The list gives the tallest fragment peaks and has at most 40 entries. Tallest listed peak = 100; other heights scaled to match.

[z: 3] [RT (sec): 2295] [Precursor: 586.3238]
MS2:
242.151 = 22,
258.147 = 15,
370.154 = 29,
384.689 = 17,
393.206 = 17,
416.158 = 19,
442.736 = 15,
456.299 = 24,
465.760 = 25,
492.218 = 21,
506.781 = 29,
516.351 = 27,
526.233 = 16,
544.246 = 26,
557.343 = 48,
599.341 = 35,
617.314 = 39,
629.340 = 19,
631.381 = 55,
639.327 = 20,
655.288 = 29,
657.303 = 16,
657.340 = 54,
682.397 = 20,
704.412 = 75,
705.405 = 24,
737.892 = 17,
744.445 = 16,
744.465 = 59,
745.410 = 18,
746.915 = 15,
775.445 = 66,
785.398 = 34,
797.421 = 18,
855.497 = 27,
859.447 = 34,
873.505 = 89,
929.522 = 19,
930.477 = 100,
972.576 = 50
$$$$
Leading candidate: KHDYLQVEIDKLQK
Estimated confidence: about even
Alternatives: KHDYIQVEIDKLQK, about even
I/L variants: identical fragment masses.
Matched peaks for the leading candidate: y7+ 873.505 | y6+ 744.465 | y5+ 631.381 | b5+ 657.340 | y8+ 972.576 | b6+ 785.398 | y7-H2O+ 855.497 | y4+ 516.351 | internal LQ 242.151 | b5-H2O+ 639.327 | internal HDY 416.158 | a5+ 629.340 | b13-NH3++ 797.421 | b6++ 393.206 | y12-NH3++ 737.892 | b6-NH3++ 384.689 | b7++ 442.736 | y2-NH3+ 258.147

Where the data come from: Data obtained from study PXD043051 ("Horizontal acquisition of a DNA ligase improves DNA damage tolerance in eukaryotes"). Sampled organism(s): Adineta vaga. Sample conditions: material: whole animal soluble protein extract. Cleavage enzyme: trypsin. Mass spectrometer used: timsTOF Pro.